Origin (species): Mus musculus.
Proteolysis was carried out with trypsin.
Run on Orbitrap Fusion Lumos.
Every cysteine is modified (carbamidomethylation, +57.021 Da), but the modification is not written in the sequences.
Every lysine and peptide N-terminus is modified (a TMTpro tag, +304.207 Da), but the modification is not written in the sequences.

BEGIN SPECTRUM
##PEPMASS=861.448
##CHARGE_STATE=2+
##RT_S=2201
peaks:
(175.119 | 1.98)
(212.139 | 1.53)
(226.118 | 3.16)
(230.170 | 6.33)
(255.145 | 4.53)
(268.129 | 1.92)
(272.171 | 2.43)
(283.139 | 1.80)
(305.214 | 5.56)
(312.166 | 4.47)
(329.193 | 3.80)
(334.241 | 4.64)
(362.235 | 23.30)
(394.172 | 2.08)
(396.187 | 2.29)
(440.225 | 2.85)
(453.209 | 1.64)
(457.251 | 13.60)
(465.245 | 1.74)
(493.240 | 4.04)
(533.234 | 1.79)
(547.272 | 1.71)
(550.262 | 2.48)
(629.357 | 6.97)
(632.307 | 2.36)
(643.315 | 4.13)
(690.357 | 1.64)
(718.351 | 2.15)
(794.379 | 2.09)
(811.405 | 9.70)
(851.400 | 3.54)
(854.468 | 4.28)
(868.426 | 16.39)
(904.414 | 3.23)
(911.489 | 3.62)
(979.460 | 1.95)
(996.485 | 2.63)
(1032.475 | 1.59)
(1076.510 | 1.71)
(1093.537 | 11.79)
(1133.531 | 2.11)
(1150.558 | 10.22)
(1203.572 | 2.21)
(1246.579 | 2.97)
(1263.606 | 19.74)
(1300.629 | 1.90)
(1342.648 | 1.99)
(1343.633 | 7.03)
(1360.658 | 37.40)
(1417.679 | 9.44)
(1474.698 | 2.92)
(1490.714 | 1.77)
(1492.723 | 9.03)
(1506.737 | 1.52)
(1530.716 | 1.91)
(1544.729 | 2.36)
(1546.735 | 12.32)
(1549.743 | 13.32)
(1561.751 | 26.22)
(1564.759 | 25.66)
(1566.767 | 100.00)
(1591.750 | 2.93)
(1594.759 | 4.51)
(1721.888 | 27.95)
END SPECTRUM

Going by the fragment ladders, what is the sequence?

At charge 2+, a precursor m/z of 861.448 gives a neutral mass of 1720.881 Da.

y series, C-terminal residue first, counted from water plus a proton (19.018):
y1 175.119: +156.101 = R
y2 272.171: +97.052 = P
y3 329.193: +57.022 = G
y4 457.251: +128.058 = Q
y? 643.315: +186.064 = maybe W, or A + D, or E + G; order not shown
y? 811.405: +168.090 = maybe A + P; order not shown
y? 868.426: +57.021 = G
y? 996.485: +128.059 = Q
y? 1093.537: +97.052 = P
y? 1150.558: +57.021 = G
y? 1263.606: +113.048 = P(+15.99)
y? 1360.658: +97.052 = P
Between the last y ion and the whole peptide (MH+): 361.23 = G with the terminal +304.21

b ions in order from the N-terminus, measured from a proton (1.007):
b1 362.235: +361.228 = G with the terminal +304.21
b? 629.357: +267.122 = an unresolved gap
b? 854.468: +225.111 = maybe P + Q; order not shown
b? 911.489: +57.021 = G

From these steps alone: GPP[Oxidation]GPQG[168.090 Da][186.064 Da]QGPR.

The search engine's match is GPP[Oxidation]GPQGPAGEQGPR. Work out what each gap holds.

PA weighs 168.090, for the gap of 168.090.
GE weighs 186.064, for the gap of 186.064.
Peptide mass: 1720.882 Da (calculated).

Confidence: 90%
Annotated peaks: 175.119 is y(1), 272.171 is y(2), 329.193 is y(3), 457.251 is y(4), 643.315 is y(6), 811.405 is y(8), 868.426 is y(9), 996.485 is y(10), 1093.537 is y(11), 547.272 is y(11)++, 1150.558 is y(12), 1263.606 is y(13), 632.307 is y(13)++, 1360.658 is y(14), 362.235 is b(1), 629.357 is b(4), 854.468 is b(6), 911.489 is b(7), 255.145 is y(2)-NH3, 312.166 is y(3)-NH3, 440.225 is y(4)-NH3, 794.379 is y(8)-NH3, 851.400 is y(9)-NH3, 979.460 is y(10)-NH3, 1076.510 is y(11)-NH3, 1133.531 is y(12)-NH3, 1246.579 is y(13)-NH3, 1342.648 is y(14)-H2O, 1343.633 is y(14)-NH3, 334.241 is a(1), 1721.888 is p, 226.118 is internal-PQ, 268.129 is internal-PP[Oxidation]G, 283.139 is internal-GPQ, 396.187 is internal-P[Oxidation]GPQ, 453.209 is internal-P[Oxidation]GPQG, 493.240 is internal-PP[Oxidation]GPQ, 550.262 is internal-PP[Oxidation]GPQG, 305.214 is whole tag